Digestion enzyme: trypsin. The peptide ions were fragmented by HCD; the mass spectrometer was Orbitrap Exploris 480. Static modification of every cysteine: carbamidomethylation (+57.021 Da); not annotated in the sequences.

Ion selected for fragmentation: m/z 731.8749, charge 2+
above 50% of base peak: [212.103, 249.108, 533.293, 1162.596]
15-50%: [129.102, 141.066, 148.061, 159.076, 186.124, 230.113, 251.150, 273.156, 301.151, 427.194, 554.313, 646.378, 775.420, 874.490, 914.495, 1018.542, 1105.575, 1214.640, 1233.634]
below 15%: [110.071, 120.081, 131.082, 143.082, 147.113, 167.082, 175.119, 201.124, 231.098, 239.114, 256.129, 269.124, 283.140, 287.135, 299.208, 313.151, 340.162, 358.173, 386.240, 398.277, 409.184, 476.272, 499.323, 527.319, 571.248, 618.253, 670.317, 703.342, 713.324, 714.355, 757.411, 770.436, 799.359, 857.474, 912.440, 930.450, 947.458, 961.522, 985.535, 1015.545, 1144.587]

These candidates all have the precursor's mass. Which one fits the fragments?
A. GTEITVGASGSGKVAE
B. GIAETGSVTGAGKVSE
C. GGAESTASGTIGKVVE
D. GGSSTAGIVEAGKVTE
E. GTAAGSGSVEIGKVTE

It is E, GTAAGSGSVEIGKVTE. How many b and y ions match? 2 for A, 1 for B, 1 for C, 6 for D and 18 for E.

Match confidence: 99%
Peak identities: 131.082 a2, 141.066 b2-H2O, 143.082 internal AA, 148.061 y1, 159.076 b2, 186.124 internal GK, 201.124 internal VT, 212.103 b3-H2O, 230.113 b3, 231.098 y2-H2O, 249.108 y2, 273.156 a4, 283.140 b4-H2O, 287.135 internal AAGS, 299.208 internal IGK, 301.151 b4, 340.162 b5-H2O, 358.173 b5, 386.240 internal GKVT, 398.277 internal IGKV, 427.194 b6-H2O, 476.272 y4, 533.293 y5, 571.248 b8-H2O, 646.378 y6, 670.317 b9-H2O, 757.411 y7-H2O, 775.420 y7, 799.359 b10-H2O, 874.490 y8, 912.440 b11-H2O, 930.450 b11, 961.522 y9, 1018.542 y10, 1105.575 y11, 1144.587 y12-H2O, 1162.596 y12, 1214.640 b14, 1233.634 y13